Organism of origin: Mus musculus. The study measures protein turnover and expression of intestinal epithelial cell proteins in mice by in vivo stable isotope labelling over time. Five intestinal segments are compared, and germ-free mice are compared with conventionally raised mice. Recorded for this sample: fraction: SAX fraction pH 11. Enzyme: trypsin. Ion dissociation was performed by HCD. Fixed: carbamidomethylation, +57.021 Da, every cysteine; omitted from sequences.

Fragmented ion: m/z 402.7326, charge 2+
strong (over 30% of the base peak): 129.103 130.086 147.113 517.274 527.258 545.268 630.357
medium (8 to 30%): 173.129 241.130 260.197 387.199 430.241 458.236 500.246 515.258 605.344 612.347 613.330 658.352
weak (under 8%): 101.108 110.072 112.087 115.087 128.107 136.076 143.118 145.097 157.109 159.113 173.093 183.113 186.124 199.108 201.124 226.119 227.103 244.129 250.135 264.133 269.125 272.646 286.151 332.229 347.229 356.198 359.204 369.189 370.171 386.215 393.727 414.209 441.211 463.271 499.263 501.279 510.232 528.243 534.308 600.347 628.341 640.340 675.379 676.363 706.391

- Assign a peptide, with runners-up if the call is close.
  RETASLK
Confidence: almost certain, 99%

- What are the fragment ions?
  imm. K 101.108
imm. R-NH3 112.087
y(1)-H2O 129.103
y(1)-NH3 130.086
TA-CO internal 145.097
y(1) 147.113
TA internal 173.093
y(4)-NH3++ 201.124
y(2) 260.197
b(5)-H2O++ 264.133
b(2)-NH3 269.125
b(2) 286.151
y(3) 347.229
a(3) 359.204
b(3)-H2O 369.189
b(3)-NH3 370.171
b(3) 387.199
prec-H2O++ 393.727
a(4) 430.241
b(4)-NH3 441.211
b(4) 458.236
a(5) 517.274
b(5)-H2O 527.258
b(5)-NH3 528.243
b(5) 545.268
a(6) 630.357
b(6)-H2O 640.340
b(6) 658.352

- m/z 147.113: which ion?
  The peak at m/z 147.113 is y(1): the last residue (K), charge 1+.

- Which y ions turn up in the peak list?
  y1, y2 and y3.

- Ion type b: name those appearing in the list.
  b2, b3, b4, b5 and b6.

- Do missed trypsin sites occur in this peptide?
  Yes, 1; the enzyme did not cut after R1.